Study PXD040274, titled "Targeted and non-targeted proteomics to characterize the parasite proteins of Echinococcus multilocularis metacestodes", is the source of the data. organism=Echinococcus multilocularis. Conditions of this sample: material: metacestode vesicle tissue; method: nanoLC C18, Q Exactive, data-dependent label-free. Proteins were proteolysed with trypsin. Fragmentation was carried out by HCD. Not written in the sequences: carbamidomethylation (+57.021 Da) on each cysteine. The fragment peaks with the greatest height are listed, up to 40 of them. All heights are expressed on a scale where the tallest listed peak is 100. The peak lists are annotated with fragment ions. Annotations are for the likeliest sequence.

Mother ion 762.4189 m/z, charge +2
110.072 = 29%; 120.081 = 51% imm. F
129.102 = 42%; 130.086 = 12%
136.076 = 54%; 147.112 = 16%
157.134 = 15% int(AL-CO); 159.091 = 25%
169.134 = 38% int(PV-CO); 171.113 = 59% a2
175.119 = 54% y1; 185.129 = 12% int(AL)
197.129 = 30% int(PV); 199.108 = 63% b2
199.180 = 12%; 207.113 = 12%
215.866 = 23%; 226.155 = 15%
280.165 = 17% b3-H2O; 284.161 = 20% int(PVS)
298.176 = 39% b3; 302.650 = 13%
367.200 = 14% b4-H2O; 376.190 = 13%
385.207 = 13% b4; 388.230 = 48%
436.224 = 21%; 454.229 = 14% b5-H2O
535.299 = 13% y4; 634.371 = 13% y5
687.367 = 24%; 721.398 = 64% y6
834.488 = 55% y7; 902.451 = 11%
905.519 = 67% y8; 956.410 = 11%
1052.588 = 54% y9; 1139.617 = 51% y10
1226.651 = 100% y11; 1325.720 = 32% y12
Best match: TPVSSFALSVVNFR
Assignment confidence: good
Alternatives: none found
PTMs: none
Theoretical neutral mass: 1522.8144 Da
Cleavages seen: 10 of 13
Organism: Echinococcus multilocularis
Observed mass: 1522.823 Da